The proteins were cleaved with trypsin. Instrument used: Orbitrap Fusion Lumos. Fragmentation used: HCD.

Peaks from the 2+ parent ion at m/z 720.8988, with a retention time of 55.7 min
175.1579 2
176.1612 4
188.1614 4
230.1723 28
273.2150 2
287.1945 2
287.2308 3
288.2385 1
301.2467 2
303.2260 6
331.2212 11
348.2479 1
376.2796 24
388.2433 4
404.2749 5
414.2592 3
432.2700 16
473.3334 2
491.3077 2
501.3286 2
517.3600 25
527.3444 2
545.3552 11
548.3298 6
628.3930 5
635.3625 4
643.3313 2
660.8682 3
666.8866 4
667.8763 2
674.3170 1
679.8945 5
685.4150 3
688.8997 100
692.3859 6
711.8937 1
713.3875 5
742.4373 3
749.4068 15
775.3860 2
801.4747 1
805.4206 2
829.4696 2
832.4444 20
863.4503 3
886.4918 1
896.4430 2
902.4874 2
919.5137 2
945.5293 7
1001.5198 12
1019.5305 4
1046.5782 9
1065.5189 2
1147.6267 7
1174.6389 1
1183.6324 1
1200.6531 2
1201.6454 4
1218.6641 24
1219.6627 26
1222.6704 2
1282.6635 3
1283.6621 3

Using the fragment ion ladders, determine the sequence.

The neutral mass is 1439.783 Da for the 2+ precursor at m/z 720.8988.

y series, C-terminal end first, starting from the mass of water plus a proton (19.018):
y1 376.2796: +357.2618 = K(+229.16)
y2 491.3077: +115.0281 = D
y3 548.3298: +57.0221 = G
y4 635.3625: +87.0327 = S
y(n) 896.4430: +261.0805 = tentatively C(+57.02) + T, or M(+15.99) + N, order unknown
From the last y ion to the whole peptide (MH+): 544.35 = an unread stretch

b ladder (N-terminus first), start = proton (1.007):
b1 331.2212: +330.2139 = T with the terminal +229.16
b2 432.2700: +101.0488 = T
b3 545.3552: +113.0852 = L/I
b4 692.3859: +147.0307 = M(+15.99)
b5 749.4068: +57.0209 = G
b(n) 1065.5189: +316.1121 = tentatively C(+57.02) + R, order unknown
Step from the final b ion to the whole peptide (MH+ - H2O): 357.26 = K(+229.16)

Given the precursor mass, the b ion at 749.4068 and the y ion at 635.3625 break bonds that are 57.03 apart: G

This spectrum was matched to [+229.1629]-TTIM[+15.9949]GGSGDK[+229.1629], which has a computed mass of 1439.770 Da. Caveat: nothing in these steps tells L from I.

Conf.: near certain, 99%
Annotated peaks: 230.1723 -> whole tag, 303.2260 -> a1, 331.2212 -> b1, 376.2796 -> y1, 404.2749 -> a2, 414.2592 -> b2-18, 432.2700 -> b2, 491.3077 -> y2, 517.3600 -> a3, 527.3444 -> b3-18, 545.3552 -> b3, 548.3298 -> y3, 628.3930 -> b4-64, 635.3625 -> y4, 685.4150 -> b5-64, 688.8997 -> p-64^2+, 692.3859 -> b4, 711.8937 -> p-18^2+, 742.4373 -> b6-64, 749.4068 -> b5, 829.4696 -> b7-64, 832.4444 -> y7-64, 886.4918 -> b8-64, 896.4430 -> y7, 945.5293 -> y8-64, 1001.5198 -> b9-64, 1046.5782 -> y9-64, 1065.5189 -> b9